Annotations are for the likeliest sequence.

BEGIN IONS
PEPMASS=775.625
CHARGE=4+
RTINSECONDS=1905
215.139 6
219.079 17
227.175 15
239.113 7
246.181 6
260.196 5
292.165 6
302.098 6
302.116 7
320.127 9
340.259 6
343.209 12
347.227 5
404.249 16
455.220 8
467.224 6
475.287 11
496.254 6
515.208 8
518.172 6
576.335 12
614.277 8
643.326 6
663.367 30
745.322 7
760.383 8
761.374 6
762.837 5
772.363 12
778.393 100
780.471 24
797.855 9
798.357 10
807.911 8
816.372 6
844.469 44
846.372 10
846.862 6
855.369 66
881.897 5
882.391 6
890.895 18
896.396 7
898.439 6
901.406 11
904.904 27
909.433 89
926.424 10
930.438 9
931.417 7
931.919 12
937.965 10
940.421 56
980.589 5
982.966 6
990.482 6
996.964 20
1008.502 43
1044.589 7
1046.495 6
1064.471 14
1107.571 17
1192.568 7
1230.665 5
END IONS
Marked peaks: 246.181 y2; 347.227 y3; 404.249 y4; 475.287 y5; 576.335 y6; 663.367 y7; 778.393 y8; 909.433 y9; 455.220 y9(2+); 1008.502 y10; 1107.571 y11; 292.165 b2; 496.254 b4; 643.326 b5; 772.363 b6; 901.406 b7; 1064.471 b8; 1192.568 b9; 797.855 b13(2+); 855.369 b14(2+); 904.904 b15(2+); 940.421 b16(2+); 996.964 b17(2+); 1046.495 b18(2+); 760.383 y8-H2O; 990.482 y10-H2O; 846.862 b14-NH3(2+); 896.396 b15-NH3(2+); 931.417 b16-H2O(2+); 302.098 int(DDA); 798.357 b13(2+) isotope; 931.919 b16-H2O(2+) isotope
Possible identities:
1. KYGFFEEYKTDDADVAIVVMN(deam)STAGTVK, near certain, 99%
PTMs: deamidation on N21
Elemental formula: C139H211N31O47S
Bonds covered: 21 of 27
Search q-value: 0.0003
Protein: Pyruvate flavodoxin/ferredoxin oxidoreductase domain protein (Cthe_2392, A3DI15)
Organism: Acetivibrio thermocellus
Residues whose order the peaks leave open: K1-Y2, G3-F4, T10-A13, V27-K28

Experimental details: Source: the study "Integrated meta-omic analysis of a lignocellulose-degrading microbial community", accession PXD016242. Recorded for this sample: organism: SEM1b microbial consortium (Ruminiclostridium thermocellum, Coprothermobacter proteolyticus, Methanothermobacter thermautotrophicus and others); material: cells from culture; medium: spruce cellulose medium; time: 18 h. Digestion enzyme: trypsin. The fragmentation method was HCD, and the measurements were made on Q Exactive.